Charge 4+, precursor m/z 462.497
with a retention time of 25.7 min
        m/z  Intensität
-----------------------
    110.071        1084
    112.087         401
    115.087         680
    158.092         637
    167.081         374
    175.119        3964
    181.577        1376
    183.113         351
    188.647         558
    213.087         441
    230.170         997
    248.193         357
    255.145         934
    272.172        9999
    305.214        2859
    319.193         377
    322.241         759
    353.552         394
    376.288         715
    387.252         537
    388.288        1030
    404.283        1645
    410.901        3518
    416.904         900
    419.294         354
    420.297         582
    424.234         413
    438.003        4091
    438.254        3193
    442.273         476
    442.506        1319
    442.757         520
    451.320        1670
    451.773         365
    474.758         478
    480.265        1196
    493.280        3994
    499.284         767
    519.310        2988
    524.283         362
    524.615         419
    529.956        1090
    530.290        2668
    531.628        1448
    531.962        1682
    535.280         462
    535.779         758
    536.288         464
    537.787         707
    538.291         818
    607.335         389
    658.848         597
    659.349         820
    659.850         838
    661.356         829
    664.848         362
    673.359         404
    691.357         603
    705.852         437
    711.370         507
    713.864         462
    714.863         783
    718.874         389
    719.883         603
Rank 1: (tmtpro)-VDGDREK(tmtpro)S(ph)PR
Conf.: 99%
Not ruled out: nothing close
Elemental formula: C62[13C]14H130N19[15N]4O27P
Theoretical neutral mass: 1845.9595 Da
Matched intensity: 44%
Cleavages seen: 6 of 9
Protein's organism: Mus musculus
Measured neutral mass: 1845.959 Da
Order not shown by the fragments: G3-D4, E6-S8
Fragment ions:
- 112.087: immonium R-NH3
- 158.092: y1-NH3
- 175.119: y1
- 255.145: y2-NH3
- 272.172: y2
- 305.214: cleaved tag
- 376.288: a1
- 387.252: y4-H3PO4(2+)
- 404.283: b1
- 424.234: b5(2+)
- 438.003: p-H3PO4(4+)
- 438.254: p-H3PO4(4+) isotope
- 451.773: y5-H3PO4(2+)
- 519.310: b2
- 691.357: b4

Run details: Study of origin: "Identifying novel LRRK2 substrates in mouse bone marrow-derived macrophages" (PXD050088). This sample is of Mus musculus origin. Experimental condition: material: bone marrow-derived macrophages. Protease used: trypsin. The instrument was Orbitrap Eclipse, and the fragmentation method was HCD.